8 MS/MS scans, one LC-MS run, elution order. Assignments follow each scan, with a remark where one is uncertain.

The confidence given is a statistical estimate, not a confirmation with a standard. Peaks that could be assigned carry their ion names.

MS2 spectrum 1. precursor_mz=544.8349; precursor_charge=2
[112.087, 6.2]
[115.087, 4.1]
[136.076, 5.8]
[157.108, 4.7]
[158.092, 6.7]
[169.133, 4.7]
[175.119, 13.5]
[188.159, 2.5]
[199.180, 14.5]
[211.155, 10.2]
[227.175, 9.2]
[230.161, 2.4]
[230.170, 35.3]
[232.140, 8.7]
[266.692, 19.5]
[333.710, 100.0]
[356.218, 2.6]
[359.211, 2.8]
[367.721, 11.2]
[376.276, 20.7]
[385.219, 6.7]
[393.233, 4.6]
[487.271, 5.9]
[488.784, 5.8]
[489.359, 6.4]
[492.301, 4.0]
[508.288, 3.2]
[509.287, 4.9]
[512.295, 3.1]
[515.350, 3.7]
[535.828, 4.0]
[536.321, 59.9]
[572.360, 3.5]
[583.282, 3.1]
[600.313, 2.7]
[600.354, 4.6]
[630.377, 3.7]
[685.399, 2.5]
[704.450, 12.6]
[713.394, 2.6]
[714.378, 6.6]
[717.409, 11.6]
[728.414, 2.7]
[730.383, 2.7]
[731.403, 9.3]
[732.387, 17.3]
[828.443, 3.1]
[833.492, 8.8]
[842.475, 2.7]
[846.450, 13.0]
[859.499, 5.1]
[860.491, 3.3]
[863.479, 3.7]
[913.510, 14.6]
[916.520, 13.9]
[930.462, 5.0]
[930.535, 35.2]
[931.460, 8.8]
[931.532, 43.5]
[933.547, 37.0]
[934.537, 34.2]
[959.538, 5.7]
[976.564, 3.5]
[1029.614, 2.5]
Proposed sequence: unassigned

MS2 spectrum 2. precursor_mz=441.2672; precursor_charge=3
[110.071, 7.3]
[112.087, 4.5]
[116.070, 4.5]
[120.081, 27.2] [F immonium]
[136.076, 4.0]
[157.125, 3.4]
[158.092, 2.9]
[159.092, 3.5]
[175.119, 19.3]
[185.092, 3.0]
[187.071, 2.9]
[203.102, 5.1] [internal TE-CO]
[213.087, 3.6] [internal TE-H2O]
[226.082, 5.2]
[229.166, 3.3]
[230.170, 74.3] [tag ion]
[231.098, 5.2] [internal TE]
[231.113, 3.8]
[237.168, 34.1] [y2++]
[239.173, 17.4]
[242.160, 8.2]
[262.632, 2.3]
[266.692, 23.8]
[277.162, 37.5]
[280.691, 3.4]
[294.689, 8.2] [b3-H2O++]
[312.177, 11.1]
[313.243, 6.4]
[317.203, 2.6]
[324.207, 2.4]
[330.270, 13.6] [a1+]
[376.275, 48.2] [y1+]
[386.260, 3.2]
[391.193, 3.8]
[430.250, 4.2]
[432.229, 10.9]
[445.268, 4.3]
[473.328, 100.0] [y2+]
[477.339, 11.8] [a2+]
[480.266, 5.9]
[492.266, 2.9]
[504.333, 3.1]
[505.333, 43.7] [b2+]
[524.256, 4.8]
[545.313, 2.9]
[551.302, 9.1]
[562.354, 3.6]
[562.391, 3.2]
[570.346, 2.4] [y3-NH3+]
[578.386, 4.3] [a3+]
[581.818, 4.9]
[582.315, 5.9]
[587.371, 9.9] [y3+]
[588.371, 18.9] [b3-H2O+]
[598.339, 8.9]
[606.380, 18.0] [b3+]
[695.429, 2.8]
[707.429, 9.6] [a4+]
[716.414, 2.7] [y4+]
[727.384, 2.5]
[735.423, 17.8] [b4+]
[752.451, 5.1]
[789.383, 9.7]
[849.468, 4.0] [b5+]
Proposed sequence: K(tmt)FTENPK(tmt)
Estimated confidence: 0.75

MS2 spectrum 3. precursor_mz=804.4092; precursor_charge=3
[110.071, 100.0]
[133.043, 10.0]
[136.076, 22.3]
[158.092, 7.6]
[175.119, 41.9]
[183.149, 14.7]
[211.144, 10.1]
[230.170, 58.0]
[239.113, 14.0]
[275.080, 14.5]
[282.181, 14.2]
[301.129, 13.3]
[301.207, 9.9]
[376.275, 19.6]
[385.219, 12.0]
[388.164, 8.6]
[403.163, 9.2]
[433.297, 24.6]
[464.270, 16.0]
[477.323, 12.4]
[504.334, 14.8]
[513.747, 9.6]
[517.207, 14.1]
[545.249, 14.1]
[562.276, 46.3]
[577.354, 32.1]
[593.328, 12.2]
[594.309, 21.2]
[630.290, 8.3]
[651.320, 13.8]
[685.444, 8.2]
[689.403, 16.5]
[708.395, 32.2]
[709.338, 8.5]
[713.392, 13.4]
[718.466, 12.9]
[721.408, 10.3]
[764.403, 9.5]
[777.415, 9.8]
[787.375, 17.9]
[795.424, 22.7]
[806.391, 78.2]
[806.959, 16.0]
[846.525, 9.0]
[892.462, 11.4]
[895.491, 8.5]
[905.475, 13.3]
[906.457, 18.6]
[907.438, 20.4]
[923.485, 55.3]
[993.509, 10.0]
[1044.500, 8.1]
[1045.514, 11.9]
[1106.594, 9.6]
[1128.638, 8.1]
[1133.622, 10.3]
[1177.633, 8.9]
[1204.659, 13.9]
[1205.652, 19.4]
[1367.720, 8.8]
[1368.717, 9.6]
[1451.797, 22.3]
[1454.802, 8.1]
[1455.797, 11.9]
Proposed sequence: unidentified

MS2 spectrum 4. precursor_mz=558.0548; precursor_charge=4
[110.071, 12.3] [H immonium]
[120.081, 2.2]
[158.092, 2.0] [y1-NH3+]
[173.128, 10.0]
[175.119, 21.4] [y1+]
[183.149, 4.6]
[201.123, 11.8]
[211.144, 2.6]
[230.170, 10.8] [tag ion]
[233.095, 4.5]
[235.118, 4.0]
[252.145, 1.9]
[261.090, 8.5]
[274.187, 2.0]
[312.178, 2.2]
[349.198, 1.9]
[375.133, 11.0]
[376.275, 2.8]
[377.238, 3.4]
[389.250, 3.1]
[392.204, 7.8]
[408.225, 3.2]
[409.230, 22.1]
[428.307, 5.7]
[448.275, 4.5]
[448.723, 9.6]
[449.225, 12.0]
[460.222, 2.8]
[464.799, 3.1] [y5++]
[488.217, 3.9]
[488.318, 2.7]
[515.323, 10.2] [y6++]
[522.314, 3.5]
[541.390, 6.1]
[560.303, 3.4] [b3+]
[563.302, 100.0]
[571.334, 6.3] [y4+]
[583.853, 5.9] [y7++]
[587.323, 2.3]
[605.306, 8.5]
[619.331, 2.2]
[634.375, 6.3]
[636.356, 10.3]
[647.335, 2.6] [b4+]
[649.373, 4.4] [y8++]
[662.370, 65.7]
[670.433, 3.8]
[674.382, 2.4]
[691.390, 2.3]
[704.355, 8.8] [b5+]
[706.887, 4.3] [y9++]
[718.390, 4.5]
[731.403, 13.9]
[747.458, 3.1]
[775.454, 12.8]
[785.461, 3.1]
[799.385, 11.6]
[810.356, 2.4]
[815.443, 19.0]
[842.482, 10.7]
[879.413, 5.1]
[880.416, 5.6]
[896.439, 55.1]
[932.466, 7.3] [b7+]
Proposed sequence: (tmt)-SWGSGLDMHTK(tmt)PWIR
Estimated confidence: 0.90
Species: Mus musculus

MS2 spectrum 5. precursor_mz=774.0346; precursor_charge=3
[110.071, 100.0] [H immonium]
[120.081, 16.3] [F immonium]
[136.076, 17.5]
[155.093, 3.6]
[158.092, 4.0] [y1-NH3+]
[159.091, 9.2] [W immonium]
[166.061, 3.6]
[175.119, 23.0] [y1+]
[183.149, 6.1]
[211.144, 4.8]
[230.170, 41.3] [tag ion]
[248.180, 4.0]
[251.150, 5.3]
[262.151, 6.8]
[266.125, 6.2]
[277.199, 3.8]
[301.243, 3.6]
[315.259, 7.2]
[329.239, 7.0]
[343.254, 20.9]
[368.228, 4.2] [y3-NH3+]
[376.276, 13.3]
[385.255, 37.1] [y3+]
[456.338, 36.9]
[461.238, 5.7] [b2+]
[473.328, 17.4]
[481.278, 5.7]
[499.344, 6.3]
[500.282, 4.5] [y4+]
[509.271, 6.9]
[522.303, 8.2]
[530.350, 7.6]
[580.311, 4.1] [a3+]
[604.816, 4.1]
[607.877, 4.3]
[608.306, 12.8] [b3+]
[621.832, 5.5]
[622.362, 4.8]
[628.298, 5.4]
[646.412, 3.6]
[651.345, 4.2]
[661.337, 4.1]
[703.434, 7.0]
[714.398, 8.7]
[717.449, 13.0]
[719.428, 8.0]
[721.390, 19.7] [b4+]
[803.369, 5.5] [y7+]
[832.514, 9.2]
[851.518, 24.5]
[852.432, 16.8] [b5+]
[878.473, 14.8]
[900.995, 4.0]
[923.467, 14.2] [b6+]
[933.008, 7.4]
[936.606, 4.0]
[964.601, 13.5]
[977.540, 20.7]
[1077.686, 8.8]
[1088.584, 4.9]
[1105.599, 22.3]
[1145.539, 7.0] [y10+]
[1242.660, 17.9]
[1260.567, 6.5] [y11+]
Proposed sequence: (tmt)-AC(cam)FLMAHN(deam)GWVMGDDPLR
Estimated confidence: 0.99
Species: Mus musculus

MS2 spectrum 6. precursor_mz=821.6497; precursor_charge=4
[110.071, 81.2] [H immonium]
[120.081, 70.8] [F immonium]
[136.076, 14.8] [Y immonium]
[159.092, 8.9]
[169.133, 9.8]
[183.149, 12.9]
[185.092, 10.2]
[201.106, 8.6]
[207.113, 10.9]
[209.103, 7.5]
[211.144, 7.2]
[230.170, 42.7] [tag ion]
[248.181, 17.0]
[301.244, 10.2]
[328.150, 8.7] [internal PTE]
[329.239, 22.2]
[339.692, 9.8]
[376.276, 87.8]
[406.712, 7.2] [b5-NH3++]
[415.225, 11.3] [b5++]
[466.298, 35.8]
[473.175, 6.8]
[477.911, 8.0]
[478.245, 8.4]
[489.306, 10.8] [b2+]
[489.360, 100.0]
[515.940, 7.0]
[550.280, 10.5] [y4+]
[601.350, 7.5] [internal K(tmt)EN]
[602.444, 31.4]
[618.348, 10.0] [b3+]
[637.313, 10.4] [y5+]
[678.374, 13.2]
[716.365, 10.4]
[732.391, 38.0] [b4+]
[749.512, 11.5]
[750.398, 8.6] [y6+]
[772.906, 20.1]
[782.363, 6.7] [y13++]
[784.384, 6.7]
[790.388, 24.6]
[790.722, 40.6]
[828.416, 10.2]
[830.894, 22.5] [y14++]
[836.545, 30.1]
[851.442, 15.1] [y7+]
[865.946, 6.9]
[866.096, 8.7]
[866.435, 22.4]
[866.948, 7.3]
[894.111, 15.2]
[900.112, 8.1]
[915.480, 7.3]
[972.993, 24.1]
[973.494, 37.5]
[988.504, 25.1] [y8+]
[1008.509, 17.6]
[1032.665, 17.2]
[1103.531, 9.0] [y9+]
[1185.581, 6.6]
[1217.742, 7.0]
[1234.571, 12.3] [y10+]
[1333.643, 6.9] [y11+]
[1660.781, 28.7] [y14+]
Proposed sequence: MK(tmt)ENPMANYTTIPTEVMDHTISPFMR
Estimated confidence: 0.99
Species: Mus musculus

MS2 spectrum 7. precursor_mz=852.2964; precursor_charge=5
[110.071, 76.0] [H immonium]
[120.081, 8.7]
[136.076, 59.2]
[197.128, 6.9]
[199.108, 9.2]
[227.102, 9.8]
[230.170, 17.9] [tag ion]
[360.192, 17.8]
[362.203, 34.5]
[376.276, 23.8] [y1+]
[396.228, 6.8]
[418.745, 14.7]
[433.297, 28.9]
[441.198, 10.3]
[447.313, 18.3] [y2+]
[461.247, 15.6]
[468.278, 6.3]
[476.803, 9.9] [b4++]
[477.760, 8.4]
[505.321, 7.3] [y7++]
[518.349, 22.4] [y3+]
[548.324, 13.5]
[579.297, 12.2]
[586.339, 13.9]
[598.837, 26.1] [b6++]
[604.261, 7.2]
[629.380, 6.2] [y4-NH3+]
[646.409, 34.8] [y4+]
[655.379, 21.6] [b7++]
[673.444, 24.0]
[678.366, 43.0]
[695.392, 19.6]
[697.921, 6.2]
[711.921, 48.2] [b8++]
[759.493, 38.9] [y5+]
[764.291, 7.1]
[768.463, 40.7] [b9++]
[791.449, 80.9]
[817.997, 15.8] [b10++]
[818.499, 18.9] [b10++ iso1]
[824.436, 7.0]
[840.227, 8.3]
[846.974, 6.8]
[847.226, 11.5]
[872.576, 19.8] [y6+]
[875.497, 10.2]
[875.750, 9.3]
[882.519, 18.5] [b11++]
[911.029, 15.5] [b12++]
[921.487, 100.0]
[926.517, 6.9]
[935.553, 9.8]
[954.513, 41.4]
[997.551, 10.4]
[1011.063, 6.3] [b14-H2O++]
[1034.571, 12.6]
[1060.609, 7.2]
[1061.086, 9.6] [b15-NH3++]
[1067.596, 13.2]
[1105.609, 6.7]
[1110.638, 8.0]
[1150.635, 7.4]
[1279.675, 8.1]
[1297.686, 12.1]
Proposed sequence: (tmt)-K(tmt)LHDEDLLLVEGMSVPK(tmt)DEAVGALHLIQAAK(tmt) via the M+1 peak
Estimated confidence: 0.99
Species: Mus musculus

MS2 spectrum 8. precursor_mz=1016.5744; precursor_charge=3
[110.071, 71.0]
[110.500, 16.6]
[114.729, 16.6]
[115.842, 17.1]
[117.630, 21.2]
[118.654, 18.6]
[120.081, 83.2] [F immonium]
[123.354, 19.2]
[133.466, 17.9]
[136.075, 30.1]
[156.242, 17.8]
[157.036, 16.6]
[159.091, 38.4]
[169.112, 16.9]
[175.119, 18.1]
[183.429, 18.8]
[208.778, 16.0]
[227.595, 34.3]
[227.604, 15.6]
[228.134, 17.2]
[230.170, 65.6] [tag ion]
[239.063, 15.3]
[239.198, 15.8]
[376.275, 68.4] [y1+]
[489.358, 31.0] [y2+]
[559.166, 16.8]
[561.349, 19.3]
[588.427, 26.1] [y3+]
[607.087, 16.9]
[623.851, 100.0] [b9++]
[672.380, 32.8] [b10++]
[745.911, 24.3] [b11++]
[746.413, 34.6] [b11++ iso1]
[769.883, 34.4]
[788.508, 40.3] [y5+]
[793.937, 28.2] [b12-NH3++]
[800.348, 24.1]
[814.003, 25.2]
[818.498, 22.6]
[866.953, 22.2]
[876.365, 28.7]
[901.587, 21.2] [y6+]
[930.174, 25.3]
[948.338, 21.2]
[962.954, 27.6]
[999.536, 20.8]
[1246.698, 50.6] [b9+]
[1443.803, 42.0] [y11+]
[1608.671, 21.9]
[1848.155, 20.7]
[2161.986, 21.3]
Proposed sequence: (tmt)-SRFDVILADPFIPC(cam)GDLLAEVLK(tmt) via the M+1 peak
Estimated confidence: 0.90
Species: Mus musculus

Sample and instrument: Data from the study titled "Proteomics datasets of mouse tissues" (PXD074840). Source organism: Mus musculus. Experimental condition: strain: C57BL/6N; sex: male and female mixed in TMT set. The protease used was trypsin. Fragmentation: HCD; instrument: Orbitrap Exploris 240.